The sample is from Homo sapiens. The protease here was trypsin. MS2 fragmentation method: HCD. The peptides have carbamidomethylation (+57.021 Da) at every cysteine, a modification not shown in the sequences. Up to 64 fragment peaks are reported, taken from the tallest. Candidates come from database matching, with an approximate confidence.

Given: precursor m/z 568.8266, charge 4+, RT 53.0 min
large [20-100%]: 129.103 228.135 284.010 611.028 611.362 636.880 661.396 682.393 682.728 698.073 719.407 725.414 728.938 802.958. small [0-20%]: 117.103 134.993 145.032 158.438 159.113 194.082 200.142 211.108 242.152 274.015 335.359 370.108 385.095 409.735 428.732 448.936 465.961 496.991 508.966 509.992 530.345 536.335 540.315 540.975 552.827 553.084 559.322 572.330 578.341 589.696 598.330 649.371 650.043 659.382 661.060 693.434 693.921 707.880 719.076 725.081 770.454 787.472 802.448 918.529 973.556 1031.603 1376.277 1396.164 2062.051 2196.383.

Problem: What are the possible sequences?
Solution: VQVDVKM[+15.9949]AILQIMKELNKR
Estimated probability: 99%

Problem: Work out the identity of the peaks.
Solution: 530.345 is y(4) | 659.382 is y(5) +E | 787.472 is y(6) +K | 918.529 is y(7) +M | 1031.603 is y(8) +I | 636.880 is y(10)²⁺ +LQ | 728.938 is y(12)²⁺ +AI | 802.448 is y(13)²⁺ +M[+15.9949] | 611.028 is y(15)³⁺ +VK | 973.556 is y(16)²⁺ +D | 649.371 is y(16)³⁺ | 682.393 is y(17)³⁺ +V | 725.081 is y(18)³⁺ +Q | 228.135 is b(2) +VQ | 770.454 is y(6)-NH3 | 211.108 is b(2)-NH3 | 200.142 is a(2) | 552.827 is precursor-CH4SO⁴⁺ | 611.362 is y(15)³⁺ iso1 | 682.728 is y(17)³⁺ iso1